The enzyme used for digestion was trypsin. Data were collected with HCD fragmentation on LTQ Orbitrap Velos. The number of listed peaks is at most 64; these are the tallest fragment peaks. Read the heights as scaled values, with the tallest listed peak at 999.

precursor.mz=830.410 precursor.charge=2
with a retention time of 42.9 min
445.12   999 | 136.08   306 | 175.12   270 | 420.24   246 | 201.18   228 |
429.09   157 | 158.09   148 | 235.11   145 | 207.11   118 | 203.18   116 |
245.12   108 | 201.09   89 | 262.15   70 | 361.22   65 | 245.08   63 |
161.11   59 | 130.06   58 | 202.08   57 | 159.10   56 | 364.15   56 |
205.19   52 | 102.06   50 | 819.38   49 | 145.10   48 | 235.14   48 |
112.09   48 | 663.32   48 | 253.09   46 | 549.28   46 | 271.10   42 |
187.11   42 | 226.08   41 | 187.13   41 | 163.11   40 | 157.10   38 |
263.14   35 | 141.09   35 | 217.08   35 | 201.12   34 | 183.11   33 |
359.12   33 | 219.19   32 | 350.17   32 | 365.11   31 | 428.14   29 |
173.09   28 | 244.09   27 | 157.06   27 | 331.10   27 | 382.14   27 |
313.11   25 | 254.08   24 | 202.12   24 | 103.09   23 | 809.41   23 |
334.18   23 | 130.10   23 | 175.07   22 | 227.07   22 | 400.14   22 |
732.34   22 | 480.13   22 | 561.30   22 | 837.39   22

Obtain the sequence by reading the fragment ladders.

The precursor ion (m/z 830.410, charge 2+) has a neutral mass of 1658.805 Da.

Start at 19.018 (water plus a proton) and follow the y series from the C-terminus:
y1 175.12: +156.10 = R
y2 262.15: +87.03 = S
y3 361.22: +99.07 = V
y5 561.30: +200.08 = a gap consistent with A + E
Taking the last y ion from MH+ leaves 1098.51 = a gap, left open

Series: b; read from: N-terminus; start: a proton (1.007):
b1 420.24: +419.23 = D with the terminal +304.21
b2 549.28: +129.04 = E
b3 663.32: +114.04 = N
b5 837.39: +174.07 = a mass that would fit S + S

From b 837.39, y 561.30 and the neutral mass: 262.13 = a gap consistent with V + Y

Reading, N- to C-terminus: (+304.21)-DEN[174.07 Da][262.13 Da][200.08 Da]VSR (unresolved stretches are given as masses).

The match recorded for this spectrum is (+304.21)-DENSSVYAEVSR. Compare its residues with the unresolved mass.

- SS: calculated 174.064, observed 174.07
- VY: calculated 262.132, observed 262.13
- AE: calculated 200.080, observed 200.08
Peptide mass: 1658.805 Da (calculated).

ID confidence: 99%
Identified fragments: 136.08 (Imm-Y), 175.12 (y1), 420.24 (b1), 158.09 (y1-NH3), 245.12 (y2-NH3), 262.15 (y2), 361.22 (y3), 364.15 (internal YAE), 102.06 (Imm-E), 819.38 (b5-H2O), 112.09 (Imm-R-NH3), 663.32 (b3), 549.28 (b2), 350.17 (internal SVY), 334.18 (internal VYA), 732.34 (b4-H2O), 561.30 (y5), 837.39 (b5)